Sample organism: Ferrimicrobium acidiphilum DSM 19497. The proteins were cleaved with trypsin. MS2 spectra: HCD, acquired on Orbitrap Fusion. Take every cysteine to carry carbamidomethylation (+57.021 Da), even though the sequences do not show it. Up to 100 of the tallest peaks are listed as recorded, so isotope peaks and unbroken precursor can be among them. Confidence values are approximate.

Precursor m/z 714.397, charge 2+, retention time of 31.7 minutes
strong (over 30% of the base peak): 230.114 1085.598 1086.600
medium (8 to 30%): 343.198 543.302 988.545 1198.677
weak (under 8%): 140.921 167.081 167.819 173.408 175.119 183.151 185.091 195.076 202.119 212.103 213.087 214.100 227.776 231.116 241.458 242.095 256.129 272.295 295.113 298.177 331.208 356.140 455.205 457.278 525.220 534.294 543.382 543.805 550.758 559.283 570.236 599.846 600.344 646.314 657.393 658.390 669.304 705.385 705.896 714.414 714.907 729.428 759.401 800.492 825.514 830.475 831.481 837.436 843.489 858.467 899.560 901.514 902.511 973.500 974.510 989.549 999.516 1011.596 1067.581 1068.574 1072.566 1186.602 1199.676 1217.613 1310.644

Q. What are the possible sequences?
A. TQLPSATADVLGVR
Conf.: 0.99

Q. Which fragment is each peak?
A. 167.08 is PS-H2O internal, 175.12 is y1, 185.09 is PS internal, 202.12 is a2, 212.10 is b2-H2O, 213.09 is b2-NH3, 230.11 is b2, 231.12 is b2 13C, 256.13 is PSA internal, 298.18 is LPS internal, 331.21 is y3, 343.20 is b3, 534.29 is y11-H2O²⁺, 543.30 is y11²⁺, 543.81 is y11²⁺ 13C, 599.85 is y12²⁺, 600.34 is y12²⁺ 13C, 658.39 is y6, 729.43 is y7, 830.48 is y8, 831.48 is y8 13C, 901.51 is y9, 902.51 is y9 13C, 988.55 is y10, 989.55 is y10 13C, 1067.58 is y11-H2O, 1068.57 is y11-NH3, 1085.60 is y11, 1086.60 is y11 13C, 1198.68 is y12, 1199.68 is y12 13C

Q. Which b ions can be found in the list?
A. b2 and b3.

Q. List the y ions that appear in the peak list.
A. y1, y3, y6, y7, y8, y9, y10, y11 and y12.

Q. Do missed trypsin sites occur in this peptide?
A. No missed sites.

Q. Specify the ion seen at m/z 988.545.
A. m/z: 988.545 | Ion: y10 | Description: the last 10 residues (SATADVLGVR), charge 1+